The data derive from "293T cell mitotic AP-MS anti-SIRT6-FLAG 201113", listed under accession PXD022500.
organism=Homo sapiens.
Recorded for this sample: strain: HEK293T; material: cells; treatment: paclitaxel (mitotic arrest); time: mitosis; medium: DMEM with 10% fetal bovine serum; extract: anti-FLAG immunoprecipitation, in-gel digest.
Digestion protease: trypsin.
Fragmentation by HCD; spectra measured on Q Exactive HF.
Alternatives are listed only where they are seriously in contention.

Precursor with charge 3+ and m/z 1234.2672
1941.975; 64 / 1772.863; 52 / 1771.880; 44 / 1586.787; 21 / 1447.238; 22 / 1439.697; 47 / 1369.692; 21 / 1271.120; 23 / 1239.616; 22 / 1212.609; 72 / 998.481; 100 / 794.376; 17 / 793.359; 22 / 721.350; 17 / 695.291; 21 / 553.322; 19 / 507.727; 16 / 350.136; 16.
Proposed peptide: AC[+57.0215]SDFLVQQLDPSNAIGIANFAEQIGC[+57.0215]VELHQR
Estimated confidence: 90%
Modified residues: carbamidomethylation on C2 and carbamidomethylation on C27
Chemical formula: C159H250N46O52S2
Theoretical neutral mass: 3699.7774 Da
Error: +0.6 ppm
Explained intensity: 69%
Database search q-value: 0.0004
From protein: Kelch-like ECH-associated protein 1 (KEAP1, Q14145)
Residues: 170-202
Residues whose order the peaks leave open: A1-V7, Q8-D11, P12-I16, G17-I18, A19-N20, A22-E23, Q24-I25, G26-E29, L30-R33
Peaks accounted for: 350.14 int. SDF; 553.32 y4; 793.36 b7; 998.48 y8; 1212.61 y22++; 1239.62 y10; 1439.70 y12; 1586.79 y13; 1771.88 y15; 1941.98 y17